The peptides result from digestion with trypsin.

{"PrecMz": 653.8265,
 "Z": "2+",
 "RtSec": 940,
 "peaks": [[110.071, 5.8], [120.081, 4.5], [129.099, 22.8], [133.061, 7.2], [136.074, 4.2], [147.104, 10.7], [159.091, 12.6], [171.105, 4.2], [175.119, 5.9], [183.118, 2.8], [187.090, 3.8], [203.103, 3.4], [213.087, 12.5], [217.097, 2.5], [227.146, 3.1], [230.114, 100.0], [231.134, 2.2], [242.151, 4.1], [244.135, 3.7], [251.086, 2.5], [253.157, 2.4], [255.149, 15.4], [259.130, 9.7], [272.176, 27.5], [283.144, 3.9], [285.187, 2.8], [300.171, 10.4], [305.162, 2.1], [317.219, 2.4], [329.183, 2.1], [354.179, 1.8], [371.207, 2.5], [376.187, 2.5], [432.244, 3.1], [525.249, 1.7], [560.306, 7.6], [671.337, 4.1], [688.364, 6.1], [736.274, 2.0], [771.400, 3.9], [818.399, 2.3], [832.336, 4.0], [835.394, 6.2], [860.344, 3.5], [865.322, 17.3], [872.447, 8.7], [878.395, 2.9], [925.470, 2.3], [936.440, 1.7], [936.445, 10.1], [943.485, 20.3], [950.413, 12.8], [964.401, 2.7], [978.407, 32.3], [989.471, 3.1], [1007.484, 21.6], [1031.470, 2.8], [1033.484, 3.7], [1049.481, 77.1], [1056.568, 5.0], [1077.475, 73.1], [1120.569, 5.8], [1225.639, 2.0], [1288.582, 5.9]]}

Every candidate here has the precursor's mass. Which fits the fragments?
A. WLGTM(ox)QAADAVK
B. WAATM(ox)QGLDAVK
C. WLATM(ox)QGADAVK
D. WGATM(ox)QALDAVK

C, namely WLATM(ox)QGADAVK. The b and y ions that match come to 5 for A, 3 for B, 10 for C and 3 for D.

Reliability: 99%
What each peak is: 317.22 -> y3, 432.24 -> y4, 560.31 -> y6, 688.36 -> y7, 835.39 -> y8, 936.45 -> y9, 1007.48 -> y10, 1120.57 -> y11, 300.17 -> b2, 371.21 -> b3, 671.34 -> y7-NH3, 771.40 -> y8-CH4SO, 872.45 -> y9-CH4SO, 943.49 -> y10-CH4SO, 989.47 -> y10-H2O, 1056.57 -> y11-CH4SO, 272.18 -> a2, 159.09 -> imm(W)